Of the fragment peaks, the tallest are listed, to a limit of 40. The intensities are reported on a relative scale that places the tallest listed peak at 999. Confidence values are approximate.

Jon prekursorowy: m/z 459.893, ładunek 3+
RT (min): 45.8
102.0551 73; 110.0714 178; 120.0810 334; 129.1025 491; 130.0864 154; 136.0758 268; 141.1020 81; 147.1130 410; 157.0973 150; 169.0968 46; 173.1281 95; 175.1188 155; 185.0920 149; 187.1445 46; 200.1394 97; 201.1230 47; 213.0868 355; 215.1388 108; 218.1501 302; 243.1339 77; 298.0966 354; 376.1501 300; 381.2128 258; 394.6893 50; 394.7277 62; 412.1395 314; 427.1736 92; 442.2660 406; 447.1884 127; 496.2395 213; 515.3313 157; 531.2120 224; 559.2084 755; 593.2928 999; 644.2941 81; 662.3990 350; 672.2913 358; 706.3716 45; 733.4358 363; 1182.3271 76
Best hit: C(cam)HNFLLPDYAK
Confidence: very high
Alternative assignments: none in contention
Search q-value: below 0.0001; From protein: Putative nadh-ubiquinone oxidoreductase 42 kD subunit (G4VN60); Residues: 118-128; Species: Schistosoma mansoni; Observed mass: 1376.657 Da; Residues the ladder does not order: C1-H2
Fragment annotation:
| m/z | ion |
|---|---|
| 593.29 | y5+ |
| 559.21 | b4+ |
| 129.10 | y1-H2O+ |
| 147.11 | y1+ |
| 672.29 | b5+ |
| 213.09 | PD internal |
| 298.10 | b2+ |
| 120.08 | immonium F |
| 412.14 | b3+ |
| 218.15 | y2+ |
| 376.15 | PDY internal |
| 136.08 | immonium Y |
| 381.21 | y3+ |
| 531.21 | a4+ |
| 496.24 | y4+ |
| 110.07 | immonium H |
| 130.09 | y1-NH3+ |
| 185.09 | PD-CO internal |
| 447.19 | PDYA internal |
| 200.14 | y2-H2O+ |
| 644.29 | a5+ |
| 201.12 | y2-NH3+ |
| 706.37 | y6+ |

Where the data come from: Sample source (organism): Schistosoma mansoni. Conditions of this sample: material: esophageal fragment; time: adult, 45 days after mouse infection. Digestion protease: trypsin.